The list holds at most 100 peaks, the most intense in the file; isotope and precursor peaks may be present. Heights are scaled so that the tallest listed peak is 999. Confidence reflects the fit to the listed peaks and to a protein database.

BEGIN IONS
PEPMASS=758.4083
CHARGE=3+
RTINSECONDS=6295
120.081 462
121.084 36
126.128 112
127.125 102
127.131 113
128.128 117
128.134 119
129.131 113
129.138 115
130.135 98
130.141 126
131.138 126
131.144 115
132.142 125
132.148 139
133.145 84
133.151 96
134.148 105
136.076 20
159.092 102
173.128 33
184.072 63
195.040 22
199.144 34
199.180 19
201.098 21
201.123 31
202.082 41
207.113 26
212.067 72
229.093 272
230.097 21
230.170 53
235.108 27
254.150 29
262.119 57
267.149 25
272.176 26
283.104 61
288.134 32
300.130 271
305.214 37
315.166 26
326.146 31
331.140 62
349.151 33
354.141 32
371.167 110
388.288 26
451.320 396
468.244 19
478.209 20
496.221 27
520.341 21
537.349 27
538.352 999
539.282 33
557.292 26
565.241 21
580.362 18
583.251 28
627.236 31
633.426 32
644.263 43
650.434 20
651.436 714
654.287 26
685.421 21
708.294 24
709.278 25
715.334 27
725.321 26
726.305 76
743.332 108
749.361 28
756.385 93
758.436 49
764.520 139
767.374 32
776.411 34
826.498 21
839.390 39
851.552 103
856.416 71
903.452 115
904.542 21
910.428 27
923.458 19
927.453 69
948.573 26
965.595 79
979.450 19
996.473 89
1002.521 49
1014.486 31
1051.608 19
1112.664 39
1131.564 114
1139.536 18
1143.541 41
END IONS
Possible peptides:
  NNAASEGVLASFFNSLLSK[TMTpro] (prob. 0.99)
Modified residues: a TMTpro tag on K19
Formula: C95[13C]7H162N24[15N]2O32
Calculated monoisotopic mass: 2272.2024 Da
Mass error: +0.3 ppm
Explained intensity: 83%
Order not shown by the fragments: S5-G7
Peak identities: 451.320 y1, 538.352 y2, 651.436 y3, 764.520 y4, 851.552 y5, 965.595 y6, 1112.664 y7, 229.093 b2, 300.130 b3, 371.167 b4, 644.263 b7, 743.332 b8, 856.416 b9, 927.453 b10, 1014.486 b11, 520.341 y2-H2O, 633.426 y3-H2O, 948.573 y6-NH3, 212.067 b2-NH3, 283.104 b3-NH3, 354.141 b4-NH3, 627.236 b7-NH3, 725.321 b8-H2O, 726.305 b8-NH3, 839.390 b9-NH3, 910.428 b10-NH3, 996.473 b11-H2O, 1143.541 b12-H2O, 201.098 a2, 715.334 a8, 173.128 int SL-CO, 184.072 int NS-H2O, 201.123 int SL, 202.082 int NS, 207.113 int SF-CO, 235.108 int SF, 262.119 int FN, 315.166 int NSL, 331.140 int FNS-H2O, 349.151 int FNS, 496.221 int SFFN, 120.081 imm(F), 305.214 cleaved tag, 126.128 reporter, 127.125 reporter, 127.131 reporter, 128.128 reporter, 128.134 reporter, 129.131 reporter, 129.138 reporter, 130.135 reporter, 130.141 reporter, 131.138 reporter, 131.144 reporter, 132.142 reporter, 132.148 reporter, 133.145 reporter, 133.151 reporter, 134.148 reporter, 121.084 imm(F) M+1, 230.097 b2 M+1

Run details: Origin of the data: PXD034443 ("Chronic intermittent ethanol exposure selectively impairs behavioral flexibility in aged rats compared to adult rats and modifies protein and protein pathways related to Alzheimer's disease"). The analysed material came from Rattus norvegicus. Experimental condition: material: hippocampus; time: young adult (8 weeks old at start); tmt mix: ethanol gavage and water gavage rats; fraction: 19. Peptides were produced with trypsin as the protease. Instrument for these spectra: Q Exactive HF.